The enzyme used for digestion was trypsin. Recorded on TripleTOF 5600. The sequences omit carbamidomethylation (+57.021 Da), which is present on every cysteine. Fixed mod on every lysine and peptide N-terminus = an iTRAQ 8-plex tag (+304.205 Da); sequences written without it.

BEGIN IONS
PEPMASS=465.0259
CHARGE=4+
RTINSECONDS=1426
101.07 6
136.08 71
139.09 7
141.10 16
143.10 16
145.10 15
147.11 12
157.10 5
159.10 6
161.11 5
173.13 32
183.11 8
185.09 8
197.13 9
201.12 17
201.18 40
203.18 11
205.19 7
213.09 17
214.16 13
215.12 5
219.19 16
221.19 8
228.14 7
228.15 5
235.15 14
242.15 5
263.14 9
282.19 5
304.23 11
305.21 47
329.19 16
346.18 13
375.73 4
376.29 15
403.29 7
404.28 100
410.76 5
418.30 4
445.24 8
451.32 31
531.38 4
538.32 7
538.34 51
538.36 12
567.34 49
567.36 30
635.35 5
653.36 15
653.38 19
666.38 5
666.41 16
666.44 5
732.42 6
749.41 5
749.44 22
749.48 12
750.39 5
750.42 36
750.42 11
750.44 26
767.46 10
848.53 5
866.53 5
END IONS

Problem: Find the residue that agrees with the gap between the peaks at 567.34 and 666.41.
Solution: The spacing of 99.07 matches valine (V), whose residue mass is 99.07.

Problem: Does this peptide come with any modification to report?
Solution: No.

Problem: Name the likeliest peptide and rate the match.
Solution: VYVTVQLPDSK
Certainty: secure, 99%

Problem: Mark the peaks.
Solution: 101.07 (imm. Q) | 136.08 (imm. Y) | 173.13 (internal VT-CO) | 183.11 (internal VT-H2O) | 201.12 (internal VT) | 213.09 (internal PD) | 228.14 (internal VQ) | 235.15 (internal YV-CO) | 263.14 (internal YV) | 305.21 (intact tag) | 376.29 (a1) | 404.28 (b1) | 451.32 (y1) | 538.34 (y2) | 567.34 (b2) | 653.38 (y3) | 666.41 (b3) | 732.42 (y4-H2O) | 749.44 (b4-H2O) | 750.42 (y4) | 767.46 (b4) | 848.53 (b5-H2O) | 866.53 (b5)

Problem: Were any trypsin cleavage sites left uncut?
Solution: Missed sites: 0.

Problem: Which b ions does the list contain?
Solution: b1, b2, b3, b4 and b5.

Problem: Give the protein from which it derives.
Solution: Co-chaperone protein p23 (Ahy_A06g027034, A0A445CMF2), residues 16 to 26; it is shared, with other genes numbering 1.

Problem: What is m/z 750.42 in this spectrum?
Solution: The ion at m/z 750.42 is y4, corresponding to the last 4 residues (PDSK), charge 1+.